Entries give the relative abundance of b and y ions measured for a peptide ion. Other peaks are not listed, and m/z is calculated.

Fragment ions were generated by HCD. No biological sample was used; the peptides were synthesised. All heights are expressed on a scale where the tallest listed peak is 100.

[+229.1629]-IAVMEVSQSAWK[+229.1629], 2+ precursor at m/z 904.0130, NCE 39
[
  1464.772 (8.0) "y11"
  1431.750 (2.0) "b11"
  1393.735 (5.0) "y10"
  1294.666 (12.0) "y9"
  1245.671 (4.0) "b10"
  1174.634 (8.0) "b9"
  1163.626 (8.0) "y8"
  1087.602 (4.0) "b8"
  1034.583 (11.0) "y7"
  959.543 (11.0) "b7"
  935.515 (29.0) "y6"
  872.511 (26.0) "b6"
  848.483 (8.0) "y5"
  773.443 (61.0) "b5"
  720.424 (26.0) "y4"
  644.400 (31.0) "b4"
  633.392 (24.0) "y3"
  562.355 (47.0) "y2"
  513.360 (72.0) "b3"
  468.261 (1.0) "y6^2"
  414.291 (100.0) "b2"
  376.276 (67.0) "y1"
  343.254 (79.0) "b1"
]

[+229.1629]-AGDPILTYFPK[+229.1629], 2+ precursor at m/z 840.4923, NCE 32
[
  1379.777 (3.0) "y10"
  1322.756 (1.0) "y9"
  1207.729 (57.0) "y8"
  1060.588 (8.0) "b8"
  997.592 (7.0) "y6"
  897.524 (6.0) "b7"
  884.508 (10.0) "y5"
  796.477 (8.0) "b6"
  783.460 (7.0) "y4"
  683.393 (10.0) "b5"
  620.397 (14.0) "y3"
  570.308 (2.0) "b4"
  473.328 (48.0) "y2"
  473.256 (100.0) "b3"
  376.276 (4.0) "y1"
  358.229 (2.0) "b2"
  301.207 (4.0) "b1"
]

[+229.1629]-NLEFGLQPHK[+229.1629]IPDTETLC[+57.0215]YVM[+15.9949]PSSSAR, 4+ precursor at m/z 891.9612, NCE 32
[
  1267.633 (12.0) "y20^2"
  1196.667 (8.0) "b17^2"
  1173.503 (20.0) "y10"
  1150.577 (6.0) "y18^2"
  1140.125 (7.0) "b16^2"
  1089.602 (8.0) "b15^2"
  1031.572 (37.0) "b7"
  1013.472 (20.0) "y9"
  974.556 (12.0) "b13^2"
  938.835 (5.0) "b20^3"
  905.812 (10.0) "b19^3"
  903.514 (32.0) "b6"
  868.517 (30.0) "b11^2"
  851.458 (36.0) "b18^3"
  850.409 (27.0) "y8"
  811.975 (24.0) "b10^2"
  798.114 (17.0) "b17^3"
  790.430 (41.0) "b5"
  760.419 (20.0) "b16^3"
  751.340 (38.0) "y7"
  733.408 (12.0) "b4"
  726.737 (16.0) "b15^3"
  650.040 (21.0) "b13^3"
  633.346 (5.0) "b9^2"
  604.305 (100.0) "y6"
  587.255 (4.0) "y10^2"
  586.340 (19.0) "b3"
  579.347 (19.0) "b11^3"
  541.652 (10.0) "b10^3"
  507.252 (11.0) "y5"
  457.297 (5.0) "b2"
  420.220 (4.0) "y4"
  376.174 (6.0) "y7^2"
  344.213 (5.0) "b1"
  302.656 (6.0) "y6^2"
  246.156 (5.0) "y2"
  175.119 (14.0) "y1"
]

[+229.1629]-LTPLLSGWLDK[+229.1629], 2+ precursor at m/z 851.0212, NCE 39
[
  1358.788 (3.0) "y10"
  1325.767 (3.0) "b10"
  1257.740 (13.0) "y9"
  1210.740 (1.0) "b9"
  1160.688 (2.0) "y8"
  1097.656 (3.0) "b8"
  1047.604 (7.0) "y7"
  934.520 (16.0) "y6"
  911.576 (4.0) "b7"
  854.555 (5.0) "b6"
  847.488 (11.0) "y5"
  790.466 (5.0) "y4"
  767.523 (10.0) "b5"
  679.898 (1.0) "y10^2"
  654.439 (15.0) "b4"
  629.374 (1.0) "y9^2"
  604.387 (13.0) "y3"
  541.355 (1.0) "b3"
  491.303 (20.0) "y2"
  444.302 (73.0) "b2"
  376.276 (100.0) "y1"
  343.254 (82.0) "b1"
]

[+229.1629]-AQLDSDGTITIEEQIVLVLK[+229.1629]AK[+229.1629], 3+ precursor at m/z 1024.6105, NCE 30
[
  1843.949 (6.0) "b15"
  1730.865 (7.0) "b14"
  1728.104 (10.0) "y11"
  1602.806 (18.0) "b13"
  1473.763 (20.0) "b12"
  1470.018 (11.0) "y9"
  1386.312 (9.0) "y21^2"
  1348.778 (29.0) "b21^2"
  1344.721 (45.0) "b11"
  1341.960 (23.0) "y8"
  1322.283 (6.0) "y20^2"
  1313.259 (71.0) "b20^2"
  1265.741 (21.0) "y19^2"
  1231.637 (42.0) "b10"
  1228.876 (86.0) "y7"
  1208.227 (44.0) "y18^2"
  1130.589 (78.0) "b9"
  1129.807 (80.0) "y6"
  1017.505 (29.0) "b8"
  1016.723 (88.0) "y5"
  971.621 (19.0) "y13^2"
  921.097 (9.0) "y12^2"
  917.655 (100.0) "y4"
  916.457 (10.0) "b7"
  864.555 (15.0) "y11^2"
  859.436 (57.0) "b6"
  804.571 (81.0) "y3"
  800.034 (12.0) "y10^2"
  744.409 (8.0) "b5"
  735.513 (14.0) "y9^2"
  671.484 (11.0) "y8^2"
  657.377 (44.0) "b4"
  614.941 (34.0) "y7^2"
  565.407 (29.0) "y6^2"
  542.350 (16.0) "b3"
  508.865 (17.0) "y5^2"
  459.331 (16.0) "y4^2"
  447.313 (60.0) "y2"
  429.266 (16.0) "b2"
  402.789 (10.0) "y3^2"
  376.276 (83.0) "y1"
  301.207 (17.0) "b1"
]